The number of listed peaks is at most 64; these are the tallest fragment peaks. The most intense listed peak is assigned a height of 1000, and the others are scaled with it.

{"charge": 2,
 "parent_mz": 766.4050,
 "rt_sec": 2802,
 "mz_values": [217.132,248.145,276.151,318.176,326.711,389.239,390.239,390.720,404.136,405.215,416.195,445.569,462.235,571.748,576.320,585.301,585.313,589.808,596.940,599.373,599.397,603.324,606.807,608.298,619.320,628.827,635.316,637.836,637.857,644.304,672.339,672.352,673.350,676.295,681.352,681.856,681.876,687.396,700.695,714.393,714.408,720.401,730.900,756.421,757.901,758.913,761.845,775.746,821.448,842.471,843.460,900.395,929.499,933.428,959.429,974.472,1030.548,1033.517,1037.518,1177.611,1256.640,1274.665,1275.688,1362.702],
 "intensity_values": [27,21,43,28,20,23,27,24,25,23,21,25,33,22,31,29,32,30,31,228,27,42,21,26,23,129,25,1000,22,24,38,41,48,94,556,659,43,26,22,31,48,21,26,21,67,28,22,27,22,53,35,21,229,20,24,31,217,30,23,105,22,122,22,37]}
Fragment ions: {"y2 +EK": 276.151, "y3 +L": 389.239, "y5 +PI": 599.373, "y6 +D": 714.408, "y7 +Q": 842.471, "y8 +S": 929.499, "y9 +T": 1030.548, "y10 +F": 1177.611, "y11 +P": 1274.665, "y11(2+)": 637.836, "y12(2+) +S": 681.352, "b6": 603.324, "b9 +SQD": 933.428, "b12 +PIL": 1256.640, "y11-H2O(2+)": 628.827, "y12-H2O(2+)": 672.352, "b6-H2O": 585.301, "b7-H2O": 672.339, "precursor-NH3(2+)": 757.901, "internal PFTSQD": 676.295, "y12(2+) M+1": 681.856}
What it could be:
1. GISPFTSQDPILEK (prob. 0.99)
PTMs: none | Formula: C69H110N16O23 | Mass error: +1.6 ppm | Share of listed intensity explained: 77% | Backbone bonds with an ion: 10 of 13 | Protein match: H(2):CoB-CoM heterodisulfide,ferredoxin reductase subunit B (NEF87_002031, A0ABY6HQG5) | Location: 302-315 | Precursor neutral mass: 1530.795 Da

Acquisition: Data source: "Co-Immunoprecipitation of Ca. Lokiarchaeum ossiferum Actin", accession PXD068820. The analysed material came from Candidatus Lokiarchaeum ossiferum. Experimental condition: material: formaldehyde-crosslinked cell lysate; treatment: IgG beads (control); extract: immunoprecipitation, on-bead digest. The sample was digested using trypsin. Instrument: timsTOF HT.